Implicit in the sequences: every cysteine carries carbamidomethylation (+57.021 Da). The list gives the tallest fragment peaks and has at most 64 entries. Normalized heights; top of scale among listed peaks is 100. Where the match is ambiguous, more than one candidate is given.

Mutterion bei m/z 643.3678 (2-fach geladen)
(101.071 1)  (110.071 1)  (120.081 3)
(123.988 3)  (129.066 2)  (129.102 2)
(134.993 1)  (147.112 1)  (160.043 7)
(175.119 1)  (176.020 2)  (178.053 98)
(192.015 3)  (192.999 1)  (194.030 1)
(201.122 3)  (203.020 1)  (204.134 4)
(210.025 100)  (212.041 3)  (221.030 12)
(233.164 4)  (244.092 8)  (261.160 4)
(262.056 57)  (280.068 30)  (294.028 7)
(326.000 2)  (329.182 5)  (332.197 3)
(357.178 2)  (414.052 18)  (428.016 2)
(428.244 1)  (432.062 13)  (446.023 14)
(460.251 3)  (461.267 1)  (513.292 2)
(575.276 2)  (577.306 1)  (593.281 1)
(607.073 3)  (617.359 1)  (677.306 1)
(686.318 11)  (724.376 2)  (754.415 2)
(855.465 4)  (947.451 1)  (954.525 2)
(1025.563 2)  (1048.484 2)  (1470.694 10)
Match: FLAVTHGVSAVGK
Confidence in the match: highly likely
Elemental formula: C59H96N16O16; Matched intensity: 8%; Precursor neutral mass: 1284.721 Da; Order not shown by the fragments: F1-L2, G7-V8, S9-V11
Explained peaks: 147.112 y1 +K; 204.134 y2 +G; 461.267 y5 +SAV; 617.359 y7 +GV; 754.415 y8 +H; 855.465 y9 +T; 428.244 y9^2; 954.525 y10 +V; 1025.563 y11 +A; 513.292 y11^2; 261.160 b2 +FL; 332.197 b3 +A; 129.102 y1-H2O; 233.164 a2; 110.071 imm H; 120.081 imm F

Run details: Proteins were digested with trypsin. These spectra were measured on Orbitrap Fusion. Peaks come from MaxQuant's processed lists, in which most multiply charged fragments are given as 1+.